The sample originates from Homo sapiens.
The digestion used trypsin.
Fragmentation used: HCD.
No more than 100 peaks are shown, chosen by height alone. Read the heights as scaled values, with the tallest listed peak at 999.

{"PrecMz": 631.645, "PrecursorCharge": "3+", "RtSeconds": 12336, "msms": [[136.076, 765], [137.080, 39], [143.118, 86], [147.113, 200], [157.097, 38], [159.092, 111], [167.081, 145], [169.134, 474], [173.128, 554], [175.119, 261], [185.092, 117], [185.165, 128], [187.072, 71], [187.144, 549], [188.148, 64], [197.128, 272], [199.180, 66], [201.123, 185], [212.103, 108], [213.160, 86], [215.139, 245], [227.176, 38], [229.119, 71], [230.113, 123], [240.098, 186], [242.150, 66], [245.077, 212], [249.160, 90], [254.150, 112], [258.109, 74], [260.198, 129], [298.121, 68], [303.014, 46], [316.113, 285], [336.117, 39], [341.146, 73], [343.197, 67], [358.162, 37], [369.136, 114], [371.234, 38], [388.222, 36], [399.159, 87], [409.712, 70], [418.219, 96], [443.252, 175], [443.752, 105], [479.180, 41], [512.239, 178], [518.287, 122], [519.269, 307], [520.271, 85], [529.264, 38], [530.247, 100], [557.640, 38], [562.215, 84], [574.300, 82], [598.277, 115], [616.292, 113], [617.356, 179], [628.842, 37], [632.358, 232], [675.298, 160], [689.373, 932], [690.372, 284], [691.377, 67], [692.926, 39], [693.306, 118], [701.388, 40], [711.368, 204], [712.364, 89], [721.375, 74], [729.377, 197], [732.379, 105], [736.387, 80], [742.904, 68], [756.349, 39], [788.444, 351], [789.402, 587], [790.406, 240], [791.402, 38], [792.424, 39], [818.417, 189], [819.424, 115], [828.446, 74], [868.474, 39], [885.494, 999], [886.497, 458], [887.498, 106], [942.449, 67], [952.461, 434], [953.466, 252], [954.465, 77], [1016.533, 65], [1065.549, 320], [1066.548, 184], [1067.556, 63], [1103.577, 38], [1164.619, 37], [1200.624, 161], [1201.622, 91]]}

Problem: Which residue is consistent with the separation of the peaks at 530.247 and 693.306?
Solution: The residue mass of tyrosine (Y) is 163.063, which matches the gap of 163.059.

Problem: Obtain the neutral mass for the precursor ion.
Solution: That works out to 1891.913 Da: (m/z − 1.00728) × 3.

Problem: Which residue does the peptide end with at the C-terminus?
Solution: R, arginine.

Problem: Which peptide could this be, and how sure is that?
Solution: TIDEAYPSMPVGITGWR (prob. 0.99)

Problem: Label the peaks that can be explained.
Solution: y1 = 175.119 | y3 = 418.219 | y4 = 519.269 | y6 = 689.373 | y7 = 788.444 | y8 = 885.494 | y8++ = 443.252 | y9 = 1016.533 | y10 = 1103.577 | y11 = 1200.624 | b2 = 215.139 | b5 = 530.247 | b6 = 693.306 | y8-NH3 = 868.474 | b2-H2O = 197.128 | b5-H2O = 512.239 | b6-H2O = 675.298 | a2 = 187.144 | int. VG = 157.097 | int. PS-H2O = 167.081 | int. PS = 185.092 | int. ID-CO = 201.123 | int. ID = 229.119 | int. DE = 245.077 | int. PVG = 254.150 | int. DEA = 316.113 | int. IDE = 358.162 | int. DEAY = 479.180 | Y immonium = 136.076 | W immonium = 159.092 | Y immonium iso1 = 137.080 | a2 iso1 = 188.148 | y8++ iso1 = 443.752 | y4 iso1 = 520.271 | y6 iso1 = 690.372 | y6 iso2 = 691.377 | y8 iso1 = 886.497 | y8 iso2 = 887.498 | y11 iso1 = 1201.622